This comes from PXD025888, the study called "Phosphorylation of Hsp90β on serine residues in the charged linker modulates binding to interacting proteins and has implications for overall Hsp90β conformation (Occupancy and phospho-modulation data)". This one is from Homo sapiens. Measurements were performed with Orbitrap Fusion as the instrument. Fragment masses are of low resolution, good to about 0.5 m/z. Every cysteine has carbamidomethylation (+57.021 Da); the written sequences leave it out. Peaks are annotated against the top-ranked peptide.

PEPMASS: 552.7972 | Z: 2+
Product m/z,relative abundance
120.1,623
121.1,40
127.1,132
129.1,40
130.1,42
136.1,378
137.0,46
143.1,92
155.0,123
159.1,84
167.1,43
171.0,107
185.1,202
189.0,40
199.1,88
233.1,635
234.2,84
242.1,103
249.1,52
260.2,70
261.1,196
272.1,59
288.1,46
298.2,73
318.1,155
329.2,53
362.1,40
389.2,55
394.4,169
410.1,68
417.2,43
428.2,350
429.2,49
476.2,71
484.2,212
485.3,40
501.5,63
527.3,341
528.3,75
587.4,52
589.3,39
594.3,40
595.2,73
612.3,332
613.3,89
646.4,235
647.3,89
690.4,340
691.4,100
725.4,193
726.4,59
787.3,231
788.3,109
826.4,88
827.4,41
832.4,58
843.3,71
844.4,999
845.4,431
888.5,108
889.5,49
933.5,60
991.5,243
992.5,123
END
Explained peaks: y1 at 185.1 | y2 at 242.1 | y3 at 428.2 | y4 at 527.3 | y5 at 690.4 | y6 at 787.3 | y6++ at 394.4 | y7 at 844.4 | y8 at 991.5 | b2 at 261.1 | b3 at 318.1 | y1-H2O at 167.1 | y3-H2O at 410.1 | y7-H2O at 826.4 | a2 at 233.1 | immonium F at 120.1 | immonium Y at 136.1 | immonium W at 159.1 | y3 13C at 429.2 | y4 13C at 528.3 | y5 13C at 691.4 | y6 13C at 788.3 | y7 13C at 845.4 | y8 13C at 992.5
What it could be:
  LFGPYVWGR[+10.0083], near certain, 99%
Chemical formula: C49[13C]6H75N9[15N]4O11 | Calculated monoisotopic mass: 1103.5792 Da | Mass error: +0.6 ppm | Bonds covered: 8 of 8 | Protein: Aminopeptidase B (RNPEP, Q9H4A4) | Measured neutral mass: 1103.580 Da | Order taken from the database: none